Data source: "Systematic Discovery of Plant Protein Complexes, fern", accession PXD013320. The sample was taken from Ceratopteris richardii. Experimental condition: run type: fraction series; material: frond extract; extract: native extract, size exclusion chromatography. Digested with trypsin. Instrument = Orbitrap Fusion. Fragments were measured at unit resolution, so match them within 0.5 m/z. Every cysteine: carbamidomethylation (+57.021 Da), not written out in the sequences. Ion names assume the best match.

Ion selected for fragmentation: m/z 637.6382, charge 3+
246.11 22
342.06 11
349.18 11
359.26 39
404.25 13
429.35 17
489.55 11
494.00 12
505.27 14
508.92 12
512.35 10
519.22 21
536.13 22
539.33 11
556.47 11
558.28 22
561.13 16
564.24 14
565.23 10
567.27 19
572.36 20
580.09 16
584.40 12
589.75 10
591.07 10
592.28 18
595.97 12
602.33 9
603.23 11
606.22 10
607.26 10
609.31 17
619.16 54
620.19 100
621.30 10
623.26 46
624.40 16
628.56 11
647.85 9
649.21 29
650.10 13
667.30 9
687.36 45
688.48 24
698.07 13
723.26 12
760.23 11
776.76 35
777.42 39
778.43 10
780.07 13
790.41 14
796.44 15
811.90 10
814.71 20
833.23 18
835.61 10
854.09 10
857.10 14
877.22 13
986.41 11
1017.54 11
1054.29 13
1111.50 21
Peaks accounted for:
- y2 +AR, 246.11
- y3 +I, 359.26
- y5 +NV, 572.36
- y6 +D, 687.36
- y8^2 +GL, 429.35
- y9^2 +E, 494.00
- y10^2 +E, 558.28
- y15^2, 877.22
- b5, 536.13
- b6 +I, 649.21
- b10, 1111.50
- b10^2, 556.47
- b14^2, 776.76
- b6 13C, 650.10
Sequence: ASMDMIFEEGLDNVIAR
Match confidence: very high
Modifications: none
Monoisotopic mass: 1909.8914 Da
Taxon: Ceratopteris richardii
Precursor neutral mass: 1909.893 Da